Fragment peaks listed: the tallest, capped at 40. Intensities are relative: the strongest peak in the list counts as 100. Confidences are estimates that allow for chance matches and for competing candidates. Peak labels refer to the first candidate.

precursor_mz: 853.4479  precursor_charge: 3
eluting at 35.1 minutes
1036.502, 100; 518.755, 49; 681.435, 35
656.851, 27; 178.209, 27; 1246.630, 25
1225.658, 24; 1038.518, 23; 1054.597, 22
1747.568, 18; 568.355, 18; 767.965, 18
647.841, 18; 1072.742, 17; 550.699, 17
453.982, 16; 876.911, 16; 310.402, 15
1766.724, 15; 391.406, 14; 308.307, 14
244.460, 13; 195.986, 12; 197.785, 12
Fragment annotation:
  1036.502 y10
  518.755 y10^2
  1246.630 y12
  568.355 b6
  681.435 b7
  1054.597 b12
  1225.658 b14
  656.851 b15^2
  647.841 b15-H2O^2
Interpretation: RAGGILISGSAAGNSPIPNNATYAASK
Probability correct: 60%
Not ruled out: something else, 40%

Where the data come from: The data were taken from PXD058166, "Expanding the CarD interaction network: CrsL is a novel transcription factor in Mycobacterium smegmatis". Organism: Mycolicibacterium smegmatis. Sample conditions: material: cells; genotype: ApeB-FLAG; treatment: anhydrotetracycline induction; dose: 10 ng/mL anhydrotetracycline; time: stationary phase (24 h); medium: Middlebrook 7H9 with 0.2% glycerol and 0.05% Tween 80; extract: anti-FLAG immunoprecipitation eluate. Peptides were produced with trypsin as the protease. Fragment spectra were generated by HCD and measured on Orbitrap Fusion Lumos.